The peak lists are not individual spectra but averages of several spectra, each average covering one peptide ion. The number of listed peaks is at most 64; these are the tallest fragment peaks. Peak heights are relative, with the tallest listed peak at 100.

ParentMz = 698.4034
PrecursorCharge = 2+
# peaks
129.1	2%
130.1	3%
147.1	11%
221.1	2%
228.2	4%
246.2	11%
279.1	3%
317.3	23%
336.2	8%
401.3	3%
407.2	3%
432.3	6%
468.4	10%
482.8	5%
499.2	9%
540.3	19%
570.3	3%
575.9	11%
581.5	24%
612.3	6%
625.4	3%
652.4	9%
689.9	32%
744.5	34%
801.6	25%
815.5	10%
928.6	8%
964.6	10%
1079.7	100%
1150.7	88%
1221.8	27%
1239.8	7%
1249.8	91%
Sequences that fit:
#1 RIVVLYGYDAVK (prob. 99%)
Modified residues: none
Elemental formula: C66H106N16O17
Calculated monoisotopic mass: 1394.7922 Da
Share of listed intensity explained: 89%
Bond coverage: 9 of 11
Protein: Cytochrome P450 2A2 (Cyp2a2, P15149)
Location: 76-87
Order taken from the database: I2-V4
Assignments: {"y1": 147.1, "y2": 246.2, "y3": 317.3, "y4": 432.3, "y6": 652.4, "y7": 815.5, "y8": 928.6, "y11": 1239.8, "b4": 468.4, "b5": 581.5, "b6": 744.5, "b7": 801.6, "b7++": 401.3, "b8": 964.6, "b8++": 482.8, "b9": 1079.7, "b9++": 540.3, "b10": 1150.7, "b10++": 575.9, "b11": 1249.8, "b11++": 625.4, "y1-NH3": 130.1, "y2-H2O": 228.2, "y11-H2O or a11": 1221.8}

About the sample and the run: Sampled organism(s): Rattus norvegicus. Fragmentation: CID. Fragment tolerance: 0.5 m/z.